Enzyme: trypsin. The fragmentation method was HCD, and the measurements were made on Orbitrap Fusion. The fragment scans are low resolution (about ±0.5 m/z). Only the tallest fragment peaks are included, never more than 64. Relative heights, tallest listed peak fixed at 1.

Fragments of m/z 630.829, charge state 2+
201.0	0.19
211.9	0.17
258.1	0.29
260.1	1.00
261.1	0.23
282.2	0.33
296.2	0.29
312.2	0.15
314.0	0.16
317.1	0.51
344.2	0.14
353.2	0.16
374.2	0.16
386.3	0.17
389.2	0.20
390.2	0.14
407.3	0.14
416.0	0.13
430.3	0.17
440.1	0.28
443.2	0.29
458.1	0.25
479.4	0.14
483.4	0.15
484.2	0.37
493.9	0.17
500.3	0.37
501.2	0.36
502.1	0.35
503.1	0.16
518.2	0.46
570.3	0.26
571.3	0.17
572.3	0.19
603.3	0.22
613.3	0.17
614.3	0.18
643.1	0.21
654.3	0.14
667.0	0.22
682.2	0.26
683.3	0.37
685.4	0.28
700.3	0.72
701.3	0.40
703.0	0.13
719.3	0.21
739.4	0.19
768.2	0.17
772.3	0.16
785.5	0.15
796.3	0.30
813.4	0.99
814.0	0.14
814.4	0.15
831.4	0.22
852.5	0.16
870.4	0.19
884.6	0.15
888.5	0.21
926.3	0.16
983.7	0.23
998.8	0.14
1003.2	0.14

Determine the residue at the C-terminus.
It is glutamine (Q).

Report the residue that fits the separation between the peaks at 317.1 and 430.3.
The interval measures 113.2 and matches leucine or isoleucine (L/I), residue mass 113.1.

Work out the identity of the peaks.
[(258.1, "b2"), (260.1, "y2"), (317.1, "y3"), (389.2, "b3"), (430.3, "y4"), (500.3, "b4-H2O"), (518.2, "b4"), (613.3, "y6-NH3 or b5-H2O"), (614.3, "b5-NH3"), (700.3, "b6-H2O"), (701.3, "b6-H2O 13C"), (813.4, "b7-H2O"), (831.4, "b7")]

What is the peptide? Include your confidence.
QEMELSLIGLQ, probability 0.99

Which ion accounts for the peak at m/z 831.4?
m/z 831.4: b7, the first 7 residues (QEMELSL), charge 1+.

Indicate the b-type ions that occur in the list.
b2, b3, b4 and b7.

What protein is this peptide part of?
ADP-ribosylation factor-like protein 8a (ARL8A, Q8VY57), residues 18 to 28 (shared; other genes: 1).